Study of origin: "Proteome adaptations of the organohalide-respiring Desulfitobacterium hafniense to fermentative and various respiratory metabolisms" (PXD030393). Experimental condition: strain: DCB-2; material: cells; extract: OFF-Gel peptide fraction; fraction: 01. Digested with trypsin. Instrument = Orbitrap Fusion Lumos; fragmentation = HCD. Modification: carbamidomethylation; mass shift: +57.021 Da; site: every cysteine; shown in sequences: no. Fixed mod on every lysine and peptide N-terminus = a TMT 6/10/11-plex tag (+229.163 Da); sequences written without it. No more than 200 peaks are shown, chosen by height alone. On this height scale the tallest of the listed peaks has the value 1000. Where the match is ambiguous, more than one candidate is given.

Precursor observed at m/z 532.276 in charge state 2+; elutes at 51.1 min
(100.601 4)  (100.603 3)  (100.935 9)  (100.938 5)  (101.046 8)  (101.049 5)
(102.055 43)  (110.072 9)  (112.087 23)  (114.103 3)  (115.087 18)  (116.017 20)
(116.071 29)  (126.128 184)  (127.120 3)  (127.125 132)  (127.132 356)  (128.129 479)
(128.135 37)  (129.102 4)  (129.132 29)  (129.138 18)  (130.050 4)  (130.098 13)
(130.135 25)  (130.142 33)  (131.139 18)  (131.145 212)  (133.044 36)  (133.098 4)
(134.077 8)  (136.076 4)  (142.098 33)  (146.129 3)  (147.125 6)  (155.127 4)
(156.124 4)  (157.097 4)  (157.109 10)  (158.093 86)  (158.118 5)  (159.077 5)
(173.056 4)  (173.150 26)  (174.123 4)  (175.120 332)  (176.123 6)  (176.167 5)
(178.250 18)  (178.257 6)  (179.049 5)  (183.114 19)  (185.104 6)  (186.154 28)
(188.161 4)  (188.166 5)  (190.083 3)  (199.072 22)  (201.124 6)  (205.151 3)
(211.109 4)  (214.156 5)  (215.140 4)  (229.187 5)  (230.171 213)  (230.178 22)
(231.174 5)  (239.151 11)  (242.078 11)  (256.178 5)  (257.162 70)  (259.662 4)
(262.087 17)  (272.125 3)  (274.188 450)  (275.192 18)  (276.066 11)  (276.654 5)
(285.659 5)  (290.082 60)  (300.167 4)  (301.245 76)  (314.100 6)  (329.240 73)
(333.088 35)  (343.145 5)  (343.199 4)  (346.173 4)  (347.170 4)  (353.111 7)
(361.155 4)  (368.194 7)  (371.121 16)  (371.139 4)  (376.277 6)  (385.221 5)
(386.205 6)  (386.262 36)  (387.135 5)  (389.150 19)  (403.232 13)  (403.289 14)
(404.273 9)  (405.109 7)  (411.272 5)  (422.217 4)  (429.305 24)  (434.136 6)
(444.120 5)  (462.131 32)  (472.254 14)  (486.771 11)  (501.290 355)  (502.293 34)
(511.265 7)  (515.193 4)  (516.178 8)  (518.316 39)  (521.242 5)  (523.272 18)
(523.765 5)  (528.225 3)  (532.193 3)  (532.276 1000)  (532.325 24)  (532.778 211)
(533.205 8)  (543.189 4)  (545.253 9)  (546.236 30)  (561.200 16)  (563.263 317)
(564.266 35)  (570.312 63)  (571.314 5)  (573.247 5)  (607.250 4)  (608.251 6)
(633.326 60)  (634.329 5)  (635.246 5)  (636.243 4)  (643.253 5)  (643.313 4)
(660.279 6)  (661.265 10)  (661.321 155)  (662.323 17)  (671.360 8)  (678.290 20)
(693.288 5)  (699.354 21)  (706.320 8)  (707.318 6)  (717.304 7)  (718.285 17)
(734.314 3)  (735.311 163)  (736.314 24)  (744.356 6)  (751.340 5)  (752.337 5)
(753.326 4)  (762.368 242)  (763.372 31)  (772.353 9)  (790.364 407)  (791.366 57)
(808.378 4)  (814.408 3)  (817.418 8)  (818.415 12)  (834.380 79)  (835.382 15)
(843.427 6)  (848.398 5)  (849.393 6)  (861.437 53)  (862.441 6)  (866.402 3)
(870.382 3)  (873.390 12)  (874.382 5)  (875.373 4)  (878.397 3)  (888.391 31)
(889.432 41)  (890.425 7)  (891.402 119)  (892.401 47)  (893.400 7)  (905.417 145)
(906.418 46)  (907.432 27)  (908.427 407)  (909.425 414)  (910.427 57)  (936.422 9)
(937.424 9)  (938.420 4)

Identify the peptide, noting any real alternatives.
- VGDCEVR 99%

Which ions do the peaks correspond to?
102.055 = imm E, 112.087 = imm R-NH3, 126.128 = reporter, 127.120 = reporter, 127.125 = reporter, 127.132 = reporter, 128.129 = reporter, 128.135 = reporter, 129.132 = reporter, 129.138 = reporter, 130.135 = reporter, 130.142 = reporter, 131.139 = reporter, 131.145 = reporter, 133.044 = imm C(cam), 157.109 = y1-H2O+, 158.093 = y1-NH3+, 173.056 = internal-GD, 175.120 = y1+, 176.123 = y1+ 13C, 230.171 = tag ion, 231.174 = tag ion 13C, 256.178 = y2-H2O+, 257.162 = y2-NH3+, 262.087 = internal-CE-CO, 274.188 = y2+, 275.192 = y2+ 13C, 276.066 = internal-DC, 290.082 = internal-CE, 301.245 = a1+, 329.240 = b1+, 333.088 = internal-GDC, 371.139 = internal-CEV-H2O, 385.221 = y3-H2O+, 386.205 = y3-NH3+, 386.262 = b2+, 389.150 = internal-CEV, 403.232 = y3+, 405.109 = internal-DCE, 462.131 = internal-GDCE, 501.290 = b3+, 502.293 = b3+ 13C, 523.272 = parent-H2O++, 523.765 = parent-NH3++, 532.276 = parent++, 532.778 = parent++ 13C, 545.253 = y4-H2O+, 546.236 = y4-NH3+, 563.263 = y4+, 564.266 = y4+ 13C, 633.326 = a4+, 634.329 = a4+ 13C, 643.313 = b4-H2O+, 660.279 = y5-H2O+, 661.265 = y5-NH3+, 661.321 = b4+, 662.323 = b4+ 13C, 678.290 = y5+, 717.304 = y6-H2O+, 718.285 = y6-NH3+, 735.311 = y6+, 736.314 = y6+ 13C, 762.368 = a5+, 763.372 = a5+ 13C, 772.353 = b5-H2O+, 790.364 = b5+, 791.366 = b5+ 13C, 861.437 = a6+, 862.441 = a6+ 13C, 889.432 = b6+

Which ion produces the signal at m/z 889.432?
Ion b6+ is the peak at m/z 889.432: the first 6 residues (VGDCEV), charge 1+.

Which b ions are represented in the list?
b1, b2, b3, b4, b5 and b6.

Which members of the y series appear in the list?
y1, y2, y3, y4, y5 and y6.

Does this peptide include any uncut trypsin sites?
No missed cleavages.